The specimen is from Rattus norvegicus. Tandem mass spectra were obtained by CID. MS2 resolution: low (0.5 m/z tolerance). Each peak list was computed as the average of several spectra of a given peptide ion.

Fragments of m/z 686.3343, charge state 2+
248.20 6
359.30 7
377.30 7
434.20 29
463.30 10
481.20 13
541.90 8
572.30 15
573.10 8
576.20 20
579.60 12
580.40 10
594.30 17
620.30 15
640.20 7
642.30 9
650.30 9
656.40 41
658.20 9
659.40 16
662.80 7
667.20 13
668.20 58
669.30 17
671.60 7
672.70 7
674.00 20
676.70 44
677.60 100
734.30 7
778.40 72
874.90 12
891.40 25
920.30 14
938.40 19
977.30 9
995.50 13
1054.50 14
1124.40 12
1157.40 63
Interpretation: TLCYITGWGETK, 99%
Peak labels:
y2+	248.20
y3-H2O+	359.30
y3+	377.30
y4+	434.20
b4-H2O+	463.30
b4+	481.20
b5-H2O+	576.20
y10++	579.60
b5+	594.30
y5+	620.30
y6-H2O+	659.40
prec-H2O++	677.60
b7-H2O+	734.30
y7+	778.40
y8+	891.40
b8+	938.40
b9+	995.50
y9+	1054.50
b10+	1124.40
y10+	1157.40